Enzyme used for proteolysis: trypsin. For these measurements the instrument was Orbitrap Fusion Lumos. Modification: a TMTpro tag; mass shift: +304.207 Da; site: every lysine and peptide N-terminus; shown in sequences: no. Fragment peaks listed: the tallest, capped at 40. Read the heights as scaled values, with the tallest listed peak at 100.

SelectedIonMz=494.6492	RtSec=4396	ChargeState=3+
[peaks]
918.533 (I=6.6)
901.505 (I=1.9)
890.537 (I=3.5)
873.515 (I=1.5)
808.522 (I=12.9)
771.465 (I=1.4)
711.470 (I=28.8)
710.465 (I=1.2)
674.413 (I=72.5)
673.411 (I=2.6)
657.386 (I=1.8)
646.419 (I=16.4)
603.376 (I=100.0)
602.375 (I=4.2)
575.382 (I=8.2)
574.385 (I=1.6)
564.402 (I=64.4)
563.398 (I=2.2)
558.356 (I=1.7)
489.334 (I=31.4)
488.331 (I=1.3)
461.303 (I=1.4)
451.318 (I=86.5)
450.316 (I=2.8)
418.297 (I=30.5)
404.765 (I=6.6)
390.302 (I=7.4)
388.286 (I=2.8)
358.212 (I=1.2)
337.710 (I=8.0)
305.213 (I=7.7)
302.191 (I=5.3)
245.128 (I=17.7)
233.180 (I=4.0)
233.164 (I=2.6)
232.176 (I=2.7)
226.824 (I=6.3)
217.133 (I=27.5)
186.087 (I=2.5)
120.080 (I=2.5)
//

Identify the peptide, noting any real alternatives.
LANAPFIK, 99%

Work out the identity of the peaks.
451.318 y1
564.402 y2
711.470 y3
808.522 y4
404.765 y4 2+
418.297 b1
489.334 b2
603.376 b3
674.413 b4
771.465 b5
918.533 b6
657.386 b4-NH3
901.505 b6-NH3
390.302 a1
575.382 a3
646.419 a4
890.537 a6
186.087 internal AN
217.133 internal PF-CO
245.128 internal PF
358.212 internal PFI
120.080 immonium F
305.213 whole tag

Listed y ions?
y1, y2, y3 and y4.

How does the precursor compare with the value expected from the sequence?
Theory gives m/z 494.6494; the error is then -0.3 ppm.